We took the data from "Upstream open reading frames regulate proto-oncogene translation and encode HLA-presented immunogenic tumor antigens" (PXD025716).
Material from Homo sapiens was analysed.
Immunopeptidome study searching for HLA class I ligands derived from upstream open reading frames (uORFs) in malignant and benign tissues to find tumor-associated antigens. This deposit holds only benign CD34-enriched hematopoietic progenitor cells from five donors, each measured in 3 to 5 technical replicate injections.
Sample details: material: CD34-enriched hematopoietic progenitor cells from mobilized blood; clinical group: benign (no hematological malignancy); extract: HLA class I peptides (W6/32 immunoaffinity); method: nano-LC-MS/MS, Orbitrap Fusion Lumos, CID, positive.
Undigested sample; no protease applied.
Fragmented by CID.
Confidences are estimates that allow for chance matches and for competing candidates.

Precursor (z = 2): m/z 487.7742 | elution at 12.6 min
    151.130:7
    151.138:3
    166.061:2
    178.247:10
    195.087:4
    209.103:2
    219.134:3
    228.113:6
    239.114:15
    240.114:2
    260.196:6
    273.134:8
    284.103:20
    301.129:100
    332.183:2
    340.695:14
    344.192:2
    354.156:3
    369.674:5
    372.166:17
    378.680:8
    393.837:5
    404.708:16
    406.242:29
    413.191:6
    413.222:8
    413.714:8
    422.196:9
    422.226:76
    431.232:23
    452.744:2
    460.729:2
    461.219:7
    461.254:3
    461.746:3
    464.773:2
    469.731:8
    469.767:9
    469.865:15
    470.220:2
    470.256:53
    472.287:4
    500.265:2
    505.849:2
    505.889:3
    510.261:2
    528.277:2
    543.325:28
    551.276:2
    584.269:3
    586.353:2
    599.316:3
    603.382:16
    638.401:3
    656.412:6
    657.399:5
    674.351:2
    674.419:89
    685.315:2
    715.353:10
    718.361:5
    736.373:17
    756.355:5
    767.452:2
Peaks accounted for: b2 at 301.129, y6 at 674.419, b7++ at 422.226, y7++ at 406.242, b3 at 372.166, y5 at 603.382, b6 at 715.353, a2 at 273.134, b7-NH3++ at 413.714, b7-H2O++ at 413.222, y2 at 260.196, y6-H2O at 656.412, internal KSQK at 472.287, b3-H2O at 354.156, internal HA at 209.103, b4 at 500.265, y5-NH3 at 586.353, internal KSQ at 344.192
Best candidate: YHAKSQKL (99%)
Formula: C44H71N13O12
Theoretical neutral mass: 973.5345 Da
Share of listed intensity explained: 52%
Bonds covered: 6 of 7
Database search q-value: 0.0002
Protein match: Ras GTPase-activating-like protein IQGAP2 (IQGAP2, Q13576)
Position in protein: 499-506
Taxon: Homo sapiens
Further peaks fit a co-eluting peptide: THHAHTASL, 2+, precursor 487.74. Ions: y2 at 219.134, b2 at 239.114, y5 at 528.277, b5 at 584.269, y6 at 599.316, b6 at 685.315, y7 at 736.373, b7 at 756.355